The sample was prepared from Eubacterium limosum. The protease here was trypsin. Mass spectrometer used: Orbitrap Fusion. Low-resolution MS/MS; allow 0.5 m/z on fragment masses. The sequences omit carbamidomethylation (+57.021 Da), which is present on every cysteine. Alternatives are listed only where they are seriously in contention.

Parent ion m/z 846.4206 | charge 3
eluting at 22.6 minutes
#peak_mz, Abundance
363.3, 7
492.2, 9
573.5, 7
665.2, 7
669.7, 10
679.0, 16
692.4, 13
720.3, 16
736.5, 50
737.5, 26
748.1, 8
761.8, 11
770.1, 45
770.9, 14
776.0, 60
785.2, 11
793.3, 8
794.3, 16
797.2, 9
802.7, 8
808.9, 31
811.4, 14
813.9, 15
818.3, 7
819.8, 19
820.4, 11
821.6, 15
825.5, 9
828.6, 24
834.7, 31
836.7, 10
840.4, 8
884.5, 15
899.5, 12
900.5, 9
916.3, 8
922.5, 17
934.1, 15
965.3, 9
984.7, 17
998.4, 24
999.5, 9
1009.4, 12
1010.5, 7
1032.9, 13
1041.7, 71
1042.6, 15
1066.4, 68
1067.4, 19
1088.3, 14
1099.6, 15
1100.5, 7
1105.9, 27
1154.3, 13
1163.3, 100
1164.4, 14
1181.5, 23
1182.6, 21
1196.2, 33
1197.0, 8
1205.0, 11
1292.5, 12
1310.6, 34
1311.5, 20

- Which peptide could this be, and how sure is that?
  IVDKNTVEVTKEDGSTETVETDK - 0.99

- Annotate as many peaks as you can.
  - 363.3: y3 +TDK
- 492.2: y4 +E
- 692.4: y6 +TV
- 922.5: y8 +TE
- 1009.4: y9 +S
- 1066.4: y10 +G
- 1181.5: y11 +D
- 1310.6: y12 +E
- 819.8: y15^2 +VTK
- 884.5: y16^2 +E
- 934.1: y17^2 +V
- 984.7: y18^2 +T
- 1041.7: y19^2 +N
- 1105.9: y20^2 +K
- 1163.3: y21^2 +D
- 776.0: y21^3
- 899.5: b8
- 998.4: b9 +V
- 1099.6: b10 +T
- 679.0: b12^2 +KE
- 736.5: b13^2 +D
- 1088.3: b20^2
- 1196.2: b22^2 +TD
- 1292.5: y12-18
- 770.1: y14^2 or y21-18^3
- 808.9: b15^2 or y22^3
- 840.4: prec-18^3
- 999.5: b9 isotope
- 1010.5: y9 isotope
- 1067.4: y10 isotope
- 1100.5: b10 isotope
- 1182.6: y11 isotope
- 1311.5: y12 isotope

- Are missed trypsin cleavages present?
  Uncut after K4 and K11; total 2.